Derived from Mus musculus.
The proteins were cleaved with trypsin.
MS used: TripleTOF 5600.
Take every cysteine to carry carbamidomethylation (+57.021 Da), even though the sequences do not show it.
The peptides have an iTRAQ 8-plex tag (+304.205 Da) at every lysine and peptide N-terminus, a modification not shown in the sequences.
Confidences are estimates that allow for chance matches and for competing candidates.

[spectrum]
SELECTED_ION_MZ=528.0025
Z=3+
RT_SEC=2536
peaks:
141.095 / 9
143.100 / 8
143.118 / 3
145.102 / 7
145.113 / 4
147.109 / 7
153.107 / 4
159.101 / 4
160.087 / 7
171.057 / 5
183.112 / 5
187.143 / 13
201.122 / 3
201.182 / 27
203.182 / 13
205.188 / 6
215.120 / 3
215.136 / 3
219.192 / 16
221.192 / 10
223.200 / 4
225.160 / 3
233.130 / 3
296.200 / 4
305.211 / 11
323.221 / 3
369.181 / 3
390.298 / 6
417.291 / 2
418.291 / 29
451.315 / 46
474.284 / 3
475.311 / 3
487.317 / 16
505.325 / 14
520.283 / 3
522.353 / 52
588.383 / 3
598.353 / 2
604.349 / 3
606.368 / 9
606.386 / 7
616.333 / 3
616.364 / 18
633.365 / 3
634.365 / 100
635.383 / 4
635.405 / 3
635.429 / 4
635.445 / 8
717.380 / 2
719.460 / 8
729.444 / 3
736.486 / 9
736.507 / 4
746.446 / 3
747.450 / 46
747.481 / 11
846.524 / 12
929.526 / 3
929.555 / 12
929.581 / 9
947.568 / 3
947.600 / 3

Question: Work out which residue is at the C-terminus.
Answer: Lysine, K.

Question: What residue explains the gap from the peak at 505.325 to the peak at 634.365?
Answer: The peaks are 129.040 apart, matching glutamate (E) with residue mass 129.043.

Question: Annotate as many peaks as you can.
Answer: 451.315 -> y1, 522.353 -> y2, 635.445 -> y3, 736.486 -> y4, 418.291 -> b1, 505.325 -> b2, 634.365 -> b3, 747.450 -> b4, 846.524 -> b5, 947.568 -> b6, 719.460 -> y4-NH3, 487.317 -> b2-H2O, 616.364 -> b3-H2O, 729.444 -> b4-H2O, 929.555 -> b6-H2O, 390.298 -> a1, 606.368 -> a3, 183.112 -> internal VT-H2O, 187.143 -> internal TL-CO, 201.122 -> internal VT, 215.136 -> internal TL, 305.211 -> tag ion

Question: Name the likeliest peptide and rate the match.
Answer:
#1 LSEIVTLAK | almost certain, 99%